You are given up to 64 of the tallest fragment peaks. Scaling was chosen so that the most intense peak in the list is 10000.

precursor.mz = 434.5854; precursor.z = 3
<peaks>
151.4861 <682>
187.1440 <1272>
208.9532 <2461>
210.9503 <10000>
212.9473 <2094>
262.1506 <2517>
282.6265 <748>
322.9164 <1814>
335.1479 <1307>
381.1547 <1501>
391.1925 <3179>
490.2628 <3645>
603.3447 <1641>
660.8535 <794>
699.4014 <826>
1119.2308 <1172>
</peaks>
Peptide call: AALASAITLVESR
Probability correct: 0.90
Monoisotopic mass: 1300.7351 Da
Precursor error: -0.5 ppm
Matched intensity: 33%
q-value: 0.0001
Protein: Methylmalonic aciduria type A homolog, mitochondrial (mmaa-1, Q22111)
Measured neutral mass: 1300.734 Da
Stretches of unproven order: A1-T8, S12-R13
Assigned peaks:
- y2, 262.1506
- y3, 391.1925
- y4, 490.2628
- y5, 603.3447
- b8, 699.4014

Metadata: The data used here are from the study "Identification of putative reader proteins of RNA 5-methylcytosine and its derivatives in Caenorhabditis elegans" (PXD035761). Derived from Caenorhabditis elegans. Recorded for this sample: material: whole worm lysate, RNA bait pulldown; time: gravid adult; medium: NGM plates with E. coli HB101. Protease: trypsin. Acquisition instrument: Q Exactive. The peak lists were processed by MaxQuant, which moves fragments of known charge to their 1+ m/z.